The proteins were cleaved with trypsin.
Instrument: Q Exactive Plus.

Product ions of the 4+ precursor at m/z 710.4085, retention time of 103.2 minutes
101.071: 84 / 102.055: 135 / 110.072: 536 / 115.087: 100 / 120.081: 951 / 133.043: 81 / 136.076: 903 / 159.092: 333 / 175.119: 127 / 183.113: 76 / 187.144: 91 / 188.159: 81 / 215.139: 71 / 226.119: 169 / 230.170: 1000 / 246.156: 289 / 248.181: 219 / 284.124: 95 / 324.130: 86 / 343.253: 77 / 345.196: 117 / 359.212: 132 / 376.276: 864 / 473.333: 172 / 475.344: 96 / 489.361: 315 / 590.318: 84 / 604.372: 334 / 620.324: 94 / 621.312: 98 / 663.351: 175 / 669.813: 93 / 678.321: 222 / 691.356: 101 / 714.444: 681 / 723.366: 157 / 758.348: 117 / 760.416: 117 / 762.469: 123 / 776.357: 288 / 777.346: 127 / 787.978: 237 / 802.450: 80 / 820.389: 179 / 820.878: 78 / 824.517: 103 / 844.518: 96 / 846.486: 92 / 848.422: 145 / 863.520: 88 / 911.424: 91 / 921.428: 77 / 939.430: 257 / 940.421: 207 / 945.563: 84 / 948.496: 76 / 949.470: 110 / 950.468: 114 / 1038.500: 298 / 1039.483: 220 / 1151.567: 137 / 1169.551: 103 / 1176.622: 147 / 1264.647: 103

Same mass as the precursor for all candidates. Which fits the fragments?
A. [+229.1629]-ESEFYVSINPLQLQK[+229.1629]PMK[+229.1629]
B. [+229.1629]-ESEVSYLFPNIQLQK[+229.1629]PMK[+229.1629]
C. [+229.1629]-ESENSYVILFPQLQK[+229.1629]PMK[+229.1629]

Answer: C

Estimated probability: 99%
Fragment annotation:
imm Q	101.07
imm E	102.06
imm F	120.08
imm Y	136.08
int. PQ	226.12
whole tag	230.17
b1+	359.21
y1+	376.28
y3+	604.37
y8++	714.44
b5-H2O+	758.35
b5+	776.36
y9++	787.98
int. PQLQK[+229.1629]	824.52
y10++	844.52
a6+	911.42
b6-H2O+	921.43
b6+	939.43
b7+	1038.50
b8+	1151.57
b9+	1264.65